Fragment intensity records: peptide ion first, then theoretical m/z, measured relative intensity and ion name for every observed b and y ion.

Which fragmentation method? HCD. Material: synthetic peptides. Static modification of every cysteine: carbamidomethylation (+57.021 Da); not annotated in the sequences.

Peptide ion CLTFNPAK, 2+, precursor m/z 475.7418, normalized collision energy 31
147.113 389 y1
218.150 78 y2
274.122 236 b2
288.661 5 y5²⁺
315.203 676 y3
339.184 19 y6²⁺
375.170 114 b3
395.727 1 y7²⁺
429.246 200 y4
522.238 10 b4
576.314 214 y5
636.281 71 b5
677.362 999 y6
733.334 3 b6
790.446 126 y7
804.371 8 b7

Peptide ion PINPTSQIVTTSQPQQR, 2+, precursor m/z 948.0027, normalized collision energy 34
175.119 195 y1
211.144 370 b2
325.187 713 b3
528.289 368 y4
743.379 152 y6
844.427 191 y7
945.475 654 y8
1044.543 870 y9
1157.627 376 y10
1285.686 317 y11
1372.718 999 y12
1473.766 159 y13
1570.818 860 y14

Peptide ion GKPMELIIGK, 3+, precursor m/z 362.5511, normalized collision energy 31
147.113 306 y1
159.113 17 y3²⁺
186.124 315 b2
204.134 999 y2
207.612 6 b4²⁺
215.655 40 y4²⁺
272.133 73 b5²⁺
272.197 8 y5²⁺
317.218 827 y3
328.675 7 b6²⁺
385.217 9 b7²⁺
402.238 4 y7²⁺
414.217 62 b4
430.302 528 y4
441.760 16 b8²⁺
450.765 110 y8²⁺
543.260 262 b5
543.386 175 y5
656.344 281 b6
672.429 55 y6
769.428 35 b7
803.470 18 y7

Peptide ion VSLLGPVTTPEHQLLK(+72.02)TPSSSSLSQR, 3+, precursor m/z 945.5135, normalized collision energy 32
175.119 217 y1
187.108 205 b2
300.192 325 b3
303.178 37 y2
390.210 117 y3
413.276 49 b4
426.215 43 y8²⁺
470.297 69 b5
474.741 155 y9²⁺
503.294 24 y4
525.265 70 y10²⁺
567.350 21 b6
590.326 74 y5
625.323 36 y11²⁺
666.419 20 b7
677.358 67 y6
681.865 6 y12²⁺
736.909 10 b14²⁺
764.390 123 y7
767.466 6 b8
802.436 3 y14²⁺
851.422 47 y8
870.966 38 y15²⁺
948.474 999 y9
984.013 134 y17²⁺
992.559 20 b18²⁺
1034.537 77 y18²⁺
1049.522 511 y10
1085.061 86 y19²⁺
1134.595 46 y20²⁺
1183.122 445 y21²⁺
1211.632 564 y22²⁺
1231.668 6 b12
1249.638 295 y11
1268.174 25 y23²⁺
1324.716 5 y24²⁺
1359.727 30 b13
1362.722 85 y12
1475.806 87 y13
1603.865 65 y14
1869.966 7 y16
1967.019 19 y17